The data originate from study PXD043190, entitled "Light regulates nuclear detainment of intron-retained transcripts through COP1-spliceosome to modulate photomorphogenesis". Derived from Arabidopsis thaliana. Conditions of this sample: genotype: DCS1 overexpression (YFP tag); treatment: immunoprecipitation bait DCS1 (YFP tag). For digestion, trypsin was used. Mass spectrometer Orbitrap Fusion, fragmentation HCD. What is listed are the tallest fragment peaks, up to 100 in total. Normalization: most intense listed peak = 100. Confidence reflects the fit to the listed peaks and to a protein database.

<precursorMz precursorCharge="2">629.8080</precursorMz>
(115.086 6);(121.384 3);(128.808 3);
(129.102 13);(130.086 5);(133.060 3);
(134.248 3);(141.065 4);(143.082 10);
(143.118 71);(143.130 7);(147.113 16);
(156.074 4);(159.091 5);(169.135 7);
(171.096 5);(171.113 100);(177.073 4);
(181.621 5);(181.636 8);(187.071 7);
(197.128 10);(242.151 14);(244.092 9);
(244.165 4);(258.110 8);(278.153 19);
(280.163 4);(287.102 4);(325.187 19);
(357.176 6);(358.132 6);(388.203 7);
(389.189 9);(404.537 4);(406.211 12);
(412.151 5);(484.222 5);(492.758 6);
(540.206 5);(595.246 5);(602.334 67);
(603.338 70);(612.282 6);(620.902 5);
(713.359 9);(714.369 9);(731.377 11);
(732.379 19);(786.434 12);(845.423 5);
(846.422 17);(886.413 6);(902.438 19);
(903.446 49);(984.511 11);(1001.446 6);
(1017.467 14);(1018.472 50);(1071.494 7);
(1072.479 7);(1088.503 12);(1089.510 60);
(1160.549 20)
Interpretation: VAADGNEPVQMK (near certain, 99%)
Backbone bonds with an ion: 9 of 11
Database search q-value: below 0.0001
Stretches of unproven order: V1-A2, P8-V9
Marked peaks:
ion	m/z
y1	147.113
y2	278.153
y3	406.211
y5	602.334
y6	731.377
y7	845.423
y8	902.438
y9	1017.467
y10	1088.503
b2	171.113
b3	242.151
b4	357.176
y1-H2O	129.102
y1-NH3	130.086
y3-H2O	388.203
y3-NH3	389.189
y6-H2O	713.359
a2	143.118
AA-CO internal	115.086
AA internal	143.082
PV-CO internal	169.135
AD internal	187.071
PV internal	197.128
NE internal	244.092
AAD internal	258.110
PVQ internal	325.187
ADGN internal	358.132